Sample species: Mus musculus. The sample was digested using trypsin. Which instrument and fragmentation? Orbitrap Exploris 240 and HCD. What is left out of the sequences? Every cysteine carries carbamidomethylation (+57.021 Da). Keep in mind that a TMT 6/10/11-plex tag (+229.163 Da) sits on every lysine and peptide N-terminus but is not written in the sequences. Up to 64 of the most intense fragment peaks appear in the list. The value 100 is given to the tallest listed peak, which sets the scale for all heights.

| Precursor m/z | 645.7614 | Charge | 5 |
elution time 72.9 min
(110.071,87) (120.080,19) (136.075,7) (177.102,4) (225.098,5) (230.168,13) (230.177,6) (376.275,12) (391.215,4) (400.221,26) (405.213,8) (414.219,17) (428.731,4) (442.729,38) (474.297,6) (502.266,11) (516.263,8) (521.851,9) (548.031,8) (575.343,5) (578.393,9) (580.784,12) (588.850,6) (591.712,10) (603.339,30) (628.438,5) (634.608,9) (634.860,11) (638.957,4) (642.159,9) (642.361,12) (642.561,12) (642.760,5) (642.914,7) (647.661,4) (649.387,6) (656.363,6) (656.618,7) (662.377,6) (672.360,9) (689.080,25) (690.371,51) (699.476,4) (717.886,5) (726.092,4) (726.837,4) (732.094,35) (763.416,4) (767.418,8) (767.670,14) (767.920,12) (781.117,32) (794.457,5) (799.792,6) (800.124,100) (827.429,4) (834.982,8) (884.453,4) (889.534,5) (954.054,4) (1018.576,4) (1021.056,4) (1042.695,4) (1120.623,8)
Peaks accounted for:
- 376.28: y1 +K
- 1042.70: y8
- 521.85: y8++
- 578.39: y9++ +L
- 642.91: y10++ +E
- 548.03: y11+++ +K
- 591.71: y12+++ +M
- 689.08: y14+++ +EY
- 732.09: y15+++ +E
- 781.12: y16+++ +F
- 800.12: y17+++ +G
- 474.30: b2 +LM
- 603.34: b3 +E
- 690.37: b4 +S
- 827.43: b5 +H
- 414.22: b5++
- 884.45: b6 +G
- 442.73: b6++
- 516.26: b7++ +F
- 580.78: b8++ +E
- 726.84: b10++ +EY
- 647.66: b12+++ +MK
- 628.44: y3-NH3
- 699.48: y4-NH3
- 672.36: b4-H2O
- 405.21: b5-H2O++
- 575.34: a3
- 662.38: a4
- 642.16: precursor-H2O^5
- 642.36: precursor-NH3^5
- 225.10: int. SH
- 110.07: immonium H
- 120.08: immonium F
- 136.08: immonium Y
- 230.17: cleaved tag
- 642.56: precursor-NH3^5 iso1
- 642.76: precursor-NH3^5 iso2
Rank 1: LMESHGFEEYMKELGVGLALRK
Confidence in the match: near certain, 99%
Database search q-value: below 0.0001
Protein match: Fatty acid-binding protein 5 (Fabp5, Q05816)
Position in protein: 13-34
Stretches of unproven order: L1-M2, E9-Y10, G15-R21